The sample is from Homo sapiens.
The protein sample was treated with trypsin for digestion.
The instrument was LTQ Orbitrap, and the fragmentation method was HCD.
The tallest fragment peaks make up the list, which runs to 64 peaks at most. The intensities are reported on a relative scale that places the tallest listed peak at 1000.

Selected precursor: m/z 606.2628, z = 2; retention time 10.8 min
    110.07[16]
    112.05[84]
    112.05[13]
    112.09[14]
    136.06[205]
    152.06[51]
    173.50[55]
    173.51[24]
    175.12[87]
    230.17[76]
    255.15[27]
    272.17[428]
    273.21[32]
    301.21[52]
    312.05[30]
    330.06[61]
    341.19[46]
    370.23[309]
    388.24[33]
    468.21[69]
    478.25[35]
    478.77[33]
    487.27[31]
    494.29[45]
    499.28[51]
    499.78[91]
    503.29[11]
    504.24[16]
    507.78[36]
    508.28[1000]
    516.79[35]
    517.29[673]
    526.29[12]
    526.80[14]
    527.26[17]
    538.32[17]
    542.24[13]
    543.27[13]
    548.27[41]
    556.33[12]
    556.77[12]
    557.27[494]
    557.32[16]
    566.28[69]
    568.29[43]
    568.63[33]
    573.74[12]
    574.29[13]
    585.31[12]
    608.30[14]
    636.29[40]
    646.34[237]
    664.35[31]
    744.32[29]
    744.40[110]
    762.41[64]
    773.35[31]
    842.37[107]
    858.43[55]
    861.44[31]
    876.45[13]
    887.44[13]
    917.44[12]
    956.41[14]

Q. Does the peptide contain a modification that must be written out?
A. Yes, it bears a TMT 6/10/11-plex tag on the N-terminus, phosphorylation on S2 and phosphorylation on S6.

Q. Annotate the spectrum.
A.
immonium H: 110.07
immonium R-NH3: 112.09
y1: 175.12
cleaved tag: 230.17
y2-NH3: 255.15
y2: 272.17
a1: 273.21
b1: 301.21
y3-H3PO4: 341.19
b2-H3PO4: 370.23
b2: 468.21
y4-H3PO4: 478.25
b4-H3PO4: 538.32
precursor-H3PO4^2: 557.27
a4: 608.30
b4: 636.29
y6-H3PO4: 646.34
y6: 744.32
b5: 773.35
b6-H3PO4: 842.37

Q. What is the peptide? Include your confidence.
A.
#1 [+229.1629]-AS[+79.9663]PAHS[+79.9663]PR 99%